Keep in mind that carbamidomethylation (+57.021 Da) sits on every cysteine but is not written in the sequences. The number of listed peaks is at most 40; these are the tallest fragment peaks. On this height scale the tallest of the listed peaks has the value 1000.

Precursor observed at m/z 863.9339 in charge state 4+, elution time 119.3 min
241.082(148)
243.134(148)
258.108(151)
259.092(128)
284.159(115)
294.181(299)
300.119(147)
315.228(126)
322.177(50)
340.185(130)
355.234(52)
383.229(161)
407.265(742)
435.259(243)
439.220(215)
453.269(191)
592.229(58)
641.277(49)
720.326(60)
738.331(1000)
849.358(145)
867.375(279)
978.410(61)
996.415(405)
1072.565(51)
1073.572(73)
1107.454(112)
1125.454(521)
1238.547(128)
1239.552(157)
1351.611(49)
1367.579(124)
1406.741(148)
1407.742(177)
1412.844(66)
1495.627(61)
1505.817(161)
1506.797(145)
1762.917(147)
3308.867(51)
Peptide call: EPLIPSVVIKPHAYGEQVQEIEEEPSDYEK
Reliability: 90%
Next best: none in contention
Modifications: none; Molecular formula: C155H238N36O53; Monoisotopic mass: 3451.7035 Da; Matched intensity: 70%; Cleavages seen: 11 of 29; From protein: DNA 3'-5' helicase (HK440_00740, A0AAE7AQ78); Position in protein: 761-790
Peak assignments: 241.082 = EE-H2O internal, 243.134 = EI internal, 258.108 = EQ internal, 259.092 = EE internal, 284.159 = PSV internal, 300.119 = PSD internal, 322.177 = b3-H2O, 340.185 = b3, 383.229 = PSVV internal, 435.259 = b4-H2O, 439.220 = y3, 453.269 = b4, 641.277 = y5, 720.326 = y6-H2O, 738.331 = y6, 849.358 = y7-H2O, 867.375 = y7, 978.410 = y8-H2O, 996.415 = y8, 1107.454 = y9-H2O, 1125.454 = y9, 1238.547 = y10, 1239.552 = y10 13C, 1367.579 = y11, 1406.741 = b25++, 1495.627 = y12

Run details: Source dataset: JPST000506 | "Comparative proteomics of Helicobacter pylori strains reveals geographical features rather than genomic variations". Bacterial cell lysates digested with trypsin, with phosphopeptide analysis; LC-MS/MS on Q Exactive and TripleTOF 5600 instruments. Sample conditions: organism: Helicobacter pylori. Cleavage enzyme: trypsin.